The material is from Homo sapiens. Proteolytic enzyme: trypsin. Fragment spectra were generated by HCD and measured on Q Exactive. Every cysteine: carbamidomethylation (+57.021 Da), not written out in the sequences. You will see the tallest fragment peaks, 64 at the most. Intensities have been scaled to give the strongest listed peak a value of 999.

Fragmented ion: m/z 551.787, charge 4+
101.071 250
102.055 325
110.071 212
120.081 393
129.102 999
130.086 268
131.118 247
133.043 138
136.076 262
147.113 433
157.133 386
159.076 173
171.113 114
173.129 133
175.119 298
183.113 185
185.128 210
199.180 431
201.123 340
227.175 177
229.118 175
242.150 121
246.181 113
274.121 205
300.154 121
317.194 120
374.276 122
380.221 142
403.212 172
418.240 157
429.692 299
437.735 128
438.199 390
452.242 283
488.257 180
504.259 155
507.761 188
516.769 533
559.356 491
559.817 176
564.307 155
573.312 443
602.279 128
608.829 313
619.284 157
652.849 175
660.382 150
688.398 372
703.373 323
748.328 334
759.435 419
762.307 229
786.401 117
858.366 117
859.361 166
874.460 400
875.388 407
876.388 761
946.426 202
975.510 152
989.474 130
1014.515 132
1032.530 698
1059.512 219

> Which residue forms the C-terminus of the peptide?
K = lysine.

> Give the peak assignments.
147.113 is y1; 246.181 is y2; 374.276 is y3; 559.356 is y5; 688.398 is y6; 759.435 is y7; 380.221 is y7++; 874.460 is y8; 437.735 is y8++; 975.510 is y9; 488.257 is y9++; 1032.530 is y10; 516.769 is y10++; 573.312 is y11++; 608.829 is y12++; 274.121 is b2; 875.388 is b7; 438.199 is b7++; 1059.512 is b9; 129.102 is y1-H2O; 130.086 is y1-NH3; 1014.515 is y10-H2O; 507.761 is y10-H2O++; 564.307 is y11-H2O++; 858.366 is b7-NH3; 157.133 is internal LA-CO; 159.076 is internal GT; 171.113 is internal LG; 185.128 is internal LA; 201.123 is internal DL-CO; 229.118 is internal DL; 242.150 is internal ALG; 300.154 is internal DLA; 101.071 is Imm-Q; 102.055 is Imm-E; 133.043 is Imm-C(cam)

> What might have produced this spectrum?
LCKTEQDLALGTDAEGQKVK, 0.99

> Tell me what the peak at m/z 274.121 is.
Ion: b2. m/z: 274.121. Corresponds to the first 2 residues (LC), charge 1+.

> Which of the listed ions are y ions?
y1, y2, y3, y5, y6, y7, y8, y9, y10, y11 and y12.

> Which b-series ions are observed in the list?
b2, b7 and b9.